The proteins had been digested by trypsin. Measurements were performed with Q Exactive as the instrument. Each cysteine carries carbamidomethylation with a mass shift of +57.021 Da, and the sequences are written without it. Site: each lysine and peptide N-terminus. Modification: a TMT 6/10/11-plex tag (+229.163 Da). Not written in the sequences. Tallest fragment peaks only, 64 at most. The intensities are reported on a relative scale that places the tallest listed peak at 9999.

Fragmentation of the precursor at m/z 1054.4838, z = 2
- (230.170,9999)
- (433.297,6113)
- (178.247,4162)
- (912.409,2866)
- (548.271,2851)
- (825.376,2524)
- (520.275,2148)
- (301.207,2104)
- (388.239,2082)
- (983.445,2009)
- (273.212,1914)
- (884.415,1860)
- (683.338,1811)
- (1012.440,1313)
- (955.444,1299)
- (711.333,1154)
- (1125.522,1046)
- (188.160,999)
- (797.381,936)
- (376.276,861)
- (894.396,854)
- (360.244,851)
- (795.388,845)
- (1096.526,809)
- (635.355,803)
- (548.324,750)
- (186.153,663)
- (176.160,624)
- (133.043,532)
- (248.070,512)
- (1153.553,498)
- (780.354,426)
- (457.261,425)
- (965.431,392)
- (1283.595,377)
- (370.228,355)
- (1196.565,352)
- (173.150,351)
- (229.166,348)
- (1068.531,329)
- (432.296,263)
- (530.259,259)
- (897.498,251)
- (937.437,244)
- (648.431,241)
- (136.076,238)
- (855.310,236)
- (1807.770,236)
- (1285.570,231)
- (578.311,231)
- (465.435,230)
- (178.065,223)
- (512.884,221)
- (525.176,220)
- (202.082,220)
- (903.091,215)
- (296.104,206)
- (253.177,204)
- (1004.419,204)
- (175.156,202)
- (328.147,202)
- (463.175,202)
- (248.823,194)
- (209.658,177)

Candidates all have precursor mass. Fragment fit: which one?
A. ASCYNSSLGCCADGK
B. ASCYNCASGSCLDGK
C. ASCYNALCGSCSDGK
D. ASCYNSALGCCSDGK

D, i.e. ASCYNSALGCCSDGK.

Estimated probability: 99%
Ions assigned:
mz,ion
376.276,y1
433.297,y2
548.324,y3
635.355,y4
795.388,y5
1012.440,y7
1125.522,y8
1196.565,y9
1283.595,y10
1807.770,y14
301.207,b1
388.239,b2
548.271,b3
711.333,b4
825.376,b5
912.409,b6
983.445,b7
1096.526,b8
1153.553,b9
370.228,b2-H2O
530.259,b3-H2O
894.396,b6-H2O
965.431,b7-H2O
273.212,a1
360.244,a2
520.275,a3
683.338,a4
797.381,a5
884.415,a6
1068.531,a8
202.082,internal NS
248.070,internal SC
525.176,internal SCYN
133.043,Imm-C(cam)
136.076,Imm-Y
230.170,tag ion